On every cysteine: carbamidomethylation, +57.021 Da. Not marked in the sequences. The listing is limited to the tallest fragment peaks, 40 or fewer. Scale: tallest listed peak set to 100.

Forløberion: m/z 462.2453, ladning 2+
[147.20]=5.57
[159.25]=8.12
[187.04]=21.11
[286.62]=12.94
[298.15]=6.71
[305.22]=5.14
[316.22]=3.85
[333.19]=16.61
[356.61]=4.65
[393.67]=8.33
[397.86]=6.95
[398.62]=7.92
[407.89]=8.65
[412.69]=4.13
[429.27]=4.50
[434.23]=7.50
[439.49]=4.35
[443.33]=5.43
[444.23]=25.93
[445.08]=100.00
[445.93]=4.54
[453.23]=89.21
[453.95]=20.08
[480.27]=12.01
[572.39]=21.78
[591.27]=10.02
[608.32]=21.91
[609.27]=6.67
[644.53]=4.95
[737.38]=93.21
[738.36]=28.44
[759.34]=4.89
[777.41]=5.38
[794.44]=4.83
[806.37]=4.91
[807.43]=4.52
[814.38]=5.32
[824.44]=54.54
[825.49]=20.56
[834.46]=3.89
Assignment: VSEQFSVK, probability 99%
Bonds covered: 6 of 7
Protein: Lipoprotein (MXAN_7039, Q1CWS1)
Residues: 261-268
Precursor neutral mass: 922.476 Da
Peak annotations: 147.20: y1, 333.19: y3, 480.27: y4, 608.32: y5, 737.38: y6, 824.44: y7, 412.69: y7++, 187.04: b2, 444.23: b4, 591.27: b5, 777.41: b7, 806.37: y7-H2O, 298.15: b3-H2O, 759.34: b7-H2O, 159.25: a2, 453.23: p-H2O++, 609.27: y5 iso1, 738.36: y6 iso1, 825.49: y7 iso1

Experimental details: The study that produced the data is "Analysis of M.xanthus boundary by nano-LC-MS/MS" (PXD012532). Sample organism: Myxococcus xanthus DK 1622. The protein sample was treated with trypsin for digestion. MS2 spectra: CID, acquired on LTQ Orbitrap Velos. Fragment masses are of low resolution, good to about 0.5 m/z.